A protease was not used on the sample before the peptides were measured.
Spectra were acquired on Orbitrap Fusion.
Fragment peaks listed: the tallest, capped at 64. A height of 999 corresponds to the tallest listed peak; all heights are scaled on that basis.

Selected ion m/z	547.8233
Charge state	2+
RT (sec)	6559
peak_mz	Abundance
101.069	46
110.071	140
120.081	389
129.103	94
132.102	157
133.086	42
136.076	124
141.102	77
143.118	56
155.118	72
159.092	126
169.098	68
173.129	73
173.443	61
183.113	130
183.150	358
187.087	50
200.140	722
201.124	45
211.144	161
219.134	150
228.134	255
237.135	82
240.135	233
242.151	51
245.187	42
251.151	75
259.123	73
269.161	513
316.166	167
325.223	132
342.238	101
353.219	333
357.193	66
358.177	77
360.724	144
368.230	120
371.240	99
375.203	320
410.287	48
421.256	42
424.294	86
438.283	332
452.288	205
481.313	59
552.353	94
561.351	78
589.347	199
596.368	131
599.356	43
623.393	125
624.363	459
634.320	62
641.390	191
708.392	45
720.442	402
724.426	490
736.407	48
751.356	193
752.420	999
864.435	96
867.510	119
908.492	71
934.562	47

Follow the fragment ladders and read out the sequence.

Given a precursor m/z of 547.8233 and a charge of 2+, the neutral mass equals 1093.632 Da.

The y ladder begins at 19.018 (water plus a proton) and is read from the C-terminus:
y1 132.102: +113.084 = L/I
y2 269.161: +137.059 = H
y3 368.230: +99.069 = V
y4 481.313: +113.083 = L/I
y5 552.353: +71.040 = A
y6 623.393: +71.040 = A
y7 720.442: +97.049 = P
y8 867.510: +147.068 = F
From the final y ion to the whole peptide (MH+): 227.13 = maybe A + R, or L/I + N, or Q + V; order not shown

b ladder (N-terminus first), start = proton (1.007):
b2 228.134: +227.127 = maybe A + R, or L/I + N, or Q + V; order not shown
b3 375.203: +147.069 = F

What the steps support is [227.127]FPAALVHL; they leave the rest open. I and L are not distinguished.

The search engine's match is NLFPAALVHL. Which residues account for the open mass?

Gap 227.127 -> NL (227.127)
Whole peptide: calculated 1093.628 Da, measured 1093.632.

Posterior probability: 99%
Assignments:
- y1 +L, 132.102
- y2 +H, 269.161
- y3 +V, 368.230
- y4 +L, 481.313
- y5 +A, 552.353
- y6 +A, 623.393
- y7 +P, 720.442
- y7^2, 360.724
- y8 +F, 867.510
- b2 +NL, 228.134
- b3 +F, 375.203
- y2-H2O, 251.151
- b3-H2O, 357.193
- b3-NH3, 358.177
- a2, 200.140
- internal PAA, 240.135
- internal FPA, 316.166
- internal PAAL, 353.219
- internal ALVH, 421.256
- internal PAALV, 452.288
- internal PAALVH, 589.347
- immonium H, 110.071
- immonium F, 120.081
Likely interfering peptide: RLPAWQPIL (2+, m/z 547.33): y2 245.187, y3 342.238, b4 438.283, b5 624.363, b6 752.420